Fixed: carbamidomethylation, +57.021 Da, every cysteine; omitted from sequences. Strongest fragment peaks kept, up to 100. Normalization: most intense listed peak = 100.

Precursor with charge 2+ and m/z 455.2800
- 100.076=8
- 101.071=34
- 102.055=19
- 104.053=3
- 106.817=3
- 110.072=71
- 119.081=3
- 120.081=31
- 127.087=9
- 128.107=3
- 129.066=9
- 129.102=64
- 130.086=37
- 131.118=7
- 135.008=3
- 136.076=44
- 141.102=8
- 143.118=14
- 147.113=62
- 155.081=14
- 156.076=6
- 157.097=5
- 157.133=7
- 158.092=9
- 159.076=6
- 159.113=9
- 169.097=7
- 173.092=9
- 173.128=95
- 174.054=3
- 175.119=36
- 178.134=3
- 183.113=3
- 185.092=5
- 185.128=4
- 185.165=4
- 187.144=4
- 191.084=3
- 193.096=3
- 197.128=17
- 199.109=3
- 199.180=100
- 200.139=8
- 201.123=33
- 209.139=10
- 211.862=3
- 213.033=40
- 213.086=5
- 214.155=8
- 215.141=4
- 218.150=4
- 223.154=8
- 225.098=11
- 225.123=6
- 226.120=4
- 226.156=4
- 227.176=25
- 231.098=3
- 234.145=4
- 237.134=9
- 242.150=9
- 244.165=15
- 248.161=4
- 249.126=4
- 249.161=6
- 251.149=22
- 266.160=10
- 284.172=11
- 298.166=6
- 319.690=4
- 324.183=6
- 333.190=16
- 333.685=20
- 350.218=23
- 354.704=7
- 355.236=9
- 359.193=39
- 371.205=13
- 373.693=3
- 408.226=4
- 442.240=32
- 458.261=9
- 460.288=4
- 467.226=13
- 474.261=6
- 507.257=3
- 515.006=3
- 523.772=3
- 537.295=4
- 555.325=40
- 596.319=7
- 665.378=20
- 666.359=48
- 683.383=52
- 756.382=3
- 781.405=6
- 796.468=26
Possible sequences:
  LLQIASHK, secure, 99%
Chemical formula: C41H72N12O11
Monoisotopic mass: 908.5444 Da
Matched intensity: 46%
Protein's organism: Danio rerio
Residues whose order the peaks leave open: none
Annotation:
199.180 a2
110.072 immonium H
129.102 y1-H2O
147.113 y1
683.383 y6
666.359 y6-NH3
555.325 y5
130.086 y1-NH3
101.071 immonium Q
442.240 y4
796.468 y7
227.176 b2
333.685 y6-NH3^2
665.378 y6-H2O
333.190 y6-H2O^2
371.205 y3
284.172 y2
266.160 y2-H2O
355.236 b3

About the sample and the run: The sample material stems from Danio rerio. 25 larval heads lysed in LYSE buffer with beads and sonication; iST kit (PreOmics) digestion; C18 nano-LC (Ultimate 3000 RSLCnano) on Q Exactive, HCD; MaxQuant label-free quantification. Conditions of this sample: material: larval heads. Digest: trypsin. Analysis was carried out on Q Exactive. Peaks come from MaxQuant's processed lists, in which most multiply charged fragments are given as 1+.